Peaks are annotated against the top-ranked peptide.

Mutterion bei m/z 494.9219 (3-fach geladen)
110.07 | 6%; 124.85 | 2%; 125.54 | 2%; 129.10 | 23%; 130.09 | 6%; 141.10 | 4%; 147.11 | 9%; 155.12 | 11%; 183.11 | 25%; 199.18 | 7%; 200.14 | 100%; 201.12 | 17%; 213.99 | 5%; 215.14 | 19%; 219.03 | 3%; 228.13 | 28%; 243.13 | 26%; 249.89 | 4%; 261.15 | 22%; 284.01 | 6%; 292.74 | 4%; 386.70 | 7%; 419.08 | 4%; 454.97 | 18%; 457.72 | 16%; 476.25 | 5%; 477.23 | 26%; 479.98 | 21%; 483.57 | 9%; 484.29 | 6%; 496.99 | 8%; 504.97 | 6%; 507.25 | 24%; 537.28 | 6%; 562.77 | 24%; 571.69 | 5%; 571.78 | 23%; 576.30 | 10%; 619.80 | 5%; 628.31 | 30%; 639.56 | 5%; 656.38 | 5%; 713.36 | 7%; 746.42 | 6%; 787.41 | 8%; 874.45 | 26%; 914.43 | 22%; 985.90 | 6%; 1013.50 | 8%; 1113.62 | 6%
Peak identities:
  147.11 y1 +K
  261.15 y2 +N
  477.23 y4 +SE
  576.30 y5 +V
  713.36 y6 +H
  914.43 y8 +NS
  457.72 y8++
  1013.50 y9 +V
  507.25 y9++
  571.78 y10++ +E
  628.31 y11++ +I
  228.13 b2 +NL
  129.10 y1-H2O
  130.09 y1-NH3
  562.77 y10-H2O++
  619.80 y11-NH3++
  200.14 a2
  215.14 int. IE-CO
  243.13 int. IE
  110.07 H immonium
Call: NLIEVNSHVSENK - high, 99%
Chemical formula: C62H103N19O23
Share of listed intensity explained: 64%
Bond coverage: 9 of 12
Taxon: Homo sapiens
Measured neutral mass: 1481.744 Da

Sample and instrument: Sample: Homo sapiens. Fragmentation type: HCD.